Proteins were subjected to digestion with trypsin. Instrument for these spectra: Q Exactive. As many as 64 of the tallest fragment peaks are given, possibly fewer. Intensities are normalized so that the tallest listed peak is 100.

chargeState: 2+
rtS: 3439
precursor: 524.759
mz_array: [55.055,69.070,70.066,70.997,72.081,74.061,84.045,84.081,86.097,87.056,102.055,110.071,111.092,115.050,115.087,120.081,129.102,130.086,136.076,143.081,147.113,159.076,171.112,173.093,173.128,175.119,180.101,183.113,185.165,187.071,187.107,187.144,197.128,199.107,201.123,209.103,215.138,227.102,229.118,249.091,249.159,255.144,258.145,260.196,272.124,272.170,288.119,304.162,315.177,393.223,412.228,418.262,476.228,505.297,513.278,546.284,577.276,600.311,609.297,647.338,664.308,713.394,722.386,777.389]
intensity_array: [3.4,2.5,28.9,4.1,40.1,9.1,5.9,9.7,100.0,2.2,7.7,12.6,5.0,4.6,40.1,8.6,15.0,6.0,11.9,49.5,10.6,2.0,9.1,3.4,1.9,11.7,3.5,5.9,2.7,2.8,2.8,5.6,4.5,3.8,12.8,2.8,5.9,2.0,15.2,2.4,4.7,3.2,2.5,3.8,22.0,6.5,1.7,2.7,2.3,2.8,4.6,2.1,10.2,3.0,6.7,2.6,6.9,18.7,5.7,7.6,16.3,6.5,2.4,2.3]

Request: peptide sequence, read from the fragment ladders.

Precursor m/z = 524.759, charge = 2+, neutral mass = 1047.503 Da.

Reading from the C-terminal end, the y series starts at water plus a proton (19.018):
y1 175.119: +156.101 = R
y2 272.170: +97.051 = P
y4 476.228: +204.058 = maybe C + T, or G + M(+15.99); order not shown
y5 577.276: +101.048 = T
y6 664.308: +87.032 = S
y7 777.389: +113.081 = L/I
Between the last y ion and the whole peptide (MH+): 271.12 = maybe D + R; order not shown

b series from the N-terminal end, starting value H+ (1.007):
b(n) 143.081: +142.074 = a mass that would fit A + A
b(n) 272.124: +129.043 = E

Partial sequence: <142.074>ELST<204.058>PR. Read L as L or I.

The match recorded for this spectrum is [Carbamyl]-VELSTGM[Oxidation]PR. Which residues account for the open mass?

142.074 Da is [Carbamyl]-V, whose residues add up to 142.074.
204.058 Da is GM[Oxidation], whose residues add up to 204.057.
Calculated mass 1047.502 Da; observed 1047.503 Da.

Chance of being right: 90%
Fragment annotation: {"70.066": "imm. P", "72.081": "imm. V", "74.061": "imm. T", "84.045": "imm. E-H2O", "86.097": "imm. L/I", "102.055": "imm. E", "115.087": "a1", "143.081": "b1", "159.076": "internal TG", "173.128": "internal LS-CO", "175.119": "y1", "183.113": "internal LS-H2O", "201.123": "internal LS", "255.144": "y2-NH3", "272.124": "b2", "272.170": "y2", "412.228": "y4-CH4SO", "476.228": "y4", "513.278": "y5-CH4SO", "577.276": "y5", "600.311": "y6-CH4SO", "664.308": "y6", "713.394": "y7-CH4SO", "777.389": "y7"}